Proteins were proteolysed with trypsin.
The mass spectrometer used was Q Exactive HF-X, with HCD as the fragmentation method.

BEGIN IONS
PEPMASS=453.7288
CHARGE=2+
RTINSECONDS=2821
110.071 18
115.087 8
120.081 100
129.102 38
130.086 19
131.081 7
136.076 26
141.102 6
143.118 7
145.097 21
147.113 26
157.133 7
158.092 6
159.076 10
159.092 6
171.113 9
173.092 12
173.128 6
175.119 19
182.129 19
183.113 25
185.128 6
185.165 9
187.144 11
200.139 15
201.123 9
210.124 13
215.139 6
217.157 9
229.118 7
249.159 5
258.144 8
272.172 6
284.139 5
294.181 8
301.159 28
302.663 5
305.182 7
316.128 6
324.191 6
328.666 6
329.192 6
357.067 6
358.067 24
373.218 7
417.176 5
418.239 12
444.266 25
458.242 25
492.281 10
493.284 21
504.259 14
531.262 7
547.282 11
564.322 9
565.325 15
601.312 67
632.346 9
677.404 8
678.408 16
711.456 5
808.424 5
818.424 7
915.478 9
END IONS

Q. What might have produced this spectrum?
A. TGFPMTPR (confidence 0.99)

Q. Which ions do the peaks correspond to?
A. 120.081 (F immonium) | 131.081 (a2) | 158.092 (y1-17) | 159.076 (b2) | 175.119 (y1) | 272.172 (y2) | 301.159 (y5^2+) | 373.218 (y3) | 504.259 (y4) | 601.312 (y5)

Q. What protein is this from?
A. aspartate kinase (A0A0F7SRJ3), residues 93 to 100.

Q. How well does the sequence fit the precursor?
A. Calc. m/z 453.7287, error +0.1 ppm.